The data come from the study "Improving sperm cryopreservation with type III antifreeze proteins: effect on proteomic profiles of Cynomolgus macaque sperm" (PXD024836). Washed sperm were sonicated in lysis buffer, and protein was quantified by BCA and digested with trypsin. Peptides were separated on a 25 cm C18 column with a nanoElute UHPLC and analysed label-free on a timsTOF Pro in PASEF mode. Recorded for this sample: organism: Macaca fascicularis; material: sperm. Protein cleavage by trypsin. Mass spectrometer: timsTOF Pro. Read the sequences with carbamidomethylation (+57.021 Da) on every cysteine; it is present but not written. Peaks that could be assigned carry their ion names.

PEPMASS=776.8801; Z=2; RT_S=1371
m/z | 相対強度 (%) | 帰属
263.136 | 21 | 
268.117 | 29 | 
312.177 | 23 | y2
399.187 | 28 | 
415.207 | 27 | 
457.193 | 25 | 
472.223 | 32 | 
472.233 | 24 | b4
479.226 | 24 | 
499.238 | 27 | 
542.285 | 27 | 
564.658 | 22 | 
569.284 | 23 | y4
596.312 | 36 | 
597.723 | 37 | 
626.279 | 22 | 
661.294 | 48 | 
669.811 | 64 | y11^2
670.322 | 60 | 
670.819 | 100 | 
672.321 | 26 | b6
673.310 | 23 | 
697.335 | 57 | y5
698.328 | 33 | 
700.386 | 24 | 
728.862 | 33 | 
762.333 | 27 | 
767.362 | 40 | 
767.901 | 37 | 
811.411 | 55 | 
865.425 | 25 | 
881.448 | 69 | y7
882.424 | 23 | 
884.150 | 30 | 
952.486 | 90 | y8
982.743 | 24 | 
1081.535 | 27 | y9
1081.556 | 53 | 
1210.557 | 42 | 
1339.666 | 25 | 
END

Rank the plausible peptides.
#1 TLQEEAAIQQEHR - high, 99%

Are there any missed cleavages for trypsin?
No missed cleavages.

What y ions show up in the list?
y2, y4, y5, y7, y8, y9 and y11.